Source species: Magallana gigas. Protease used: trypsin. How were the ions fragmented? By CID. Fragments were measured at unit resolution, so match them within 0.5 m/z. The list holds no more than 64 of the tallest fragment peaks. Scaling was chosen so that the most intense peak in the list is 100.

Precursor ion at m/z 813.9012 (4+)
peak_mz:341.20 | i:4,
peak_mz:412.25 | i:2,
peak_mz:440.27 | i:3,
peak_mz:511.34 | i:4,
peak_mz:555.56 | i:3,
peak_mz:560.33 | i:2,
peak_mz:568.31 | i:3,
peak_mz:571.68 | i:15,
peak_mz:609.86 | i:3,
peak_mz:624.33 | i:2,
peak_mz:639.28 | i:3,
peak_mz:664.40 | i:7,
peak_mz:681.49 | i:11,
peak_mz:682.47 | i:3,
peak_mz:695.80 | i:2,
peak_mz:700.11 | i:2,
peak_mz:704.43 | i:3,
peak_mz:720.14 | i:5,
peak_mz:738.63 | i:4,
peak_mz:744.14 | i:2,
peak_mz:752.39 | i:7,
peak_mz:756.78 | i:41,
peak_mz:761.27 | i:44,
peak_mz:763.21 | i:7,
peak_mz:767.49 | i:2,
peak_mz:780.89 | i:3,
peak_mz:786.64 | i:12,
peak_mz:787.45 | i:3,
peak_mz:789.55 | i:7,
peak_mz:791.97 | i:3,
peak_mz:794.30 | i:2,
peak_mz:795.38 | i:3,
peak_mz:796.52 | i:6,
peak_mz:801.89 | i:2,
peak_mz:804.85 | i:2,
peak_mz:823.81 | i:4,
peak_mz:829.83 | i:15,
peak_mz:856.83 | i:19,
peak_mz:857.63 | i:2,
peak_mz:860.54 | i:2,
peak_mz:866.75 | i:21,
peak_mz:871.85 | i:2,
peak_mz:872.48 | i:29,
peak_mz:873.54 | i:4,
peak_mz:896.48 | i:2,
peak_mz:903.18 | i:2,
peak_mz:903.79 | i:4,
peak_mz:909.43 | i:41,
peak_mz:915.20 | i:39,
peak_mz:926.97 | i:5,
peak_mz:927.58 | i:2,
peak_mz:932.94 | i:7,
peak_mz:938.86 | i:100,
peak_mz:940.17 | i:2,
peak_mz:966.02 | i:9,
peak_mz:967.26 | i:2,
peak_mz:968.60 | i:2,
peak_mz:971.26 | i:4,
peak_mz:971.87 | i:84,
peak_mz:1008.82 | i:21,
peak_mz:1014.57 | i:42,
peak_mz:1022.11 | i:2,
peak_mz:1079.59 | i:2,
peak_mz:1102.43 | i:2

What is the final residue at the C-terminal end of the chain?
Arginine (R).

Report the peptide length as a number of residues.
Number of residues: 29.

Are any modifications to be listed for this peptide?
No, none to report.

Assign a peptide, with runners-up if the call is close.
VLQVAQQEAENSEDPKYVDHVNQAASNLR [0.99]

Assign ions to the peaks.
{"y_15^2+": 856.83, "y_15^3+": 571.68, "y_21^3+": 786.64, "y_22^3+": 829.83, "y_23^3+": 872.48, "y_24^3+": 915.20, "y_25^3+": 938.86, "y_26^3+": 971.87, "b_3": 341.20, "b_4": 440.27, "b_5": 511.34, "b_6": 639.28, "b_7": 767.49, "b_8": 896.48, "b_20^3+": 761.27, "y_27^3+ or b_18^2+": 1014.57}

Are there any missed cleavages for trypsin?
After K16; 1 in total.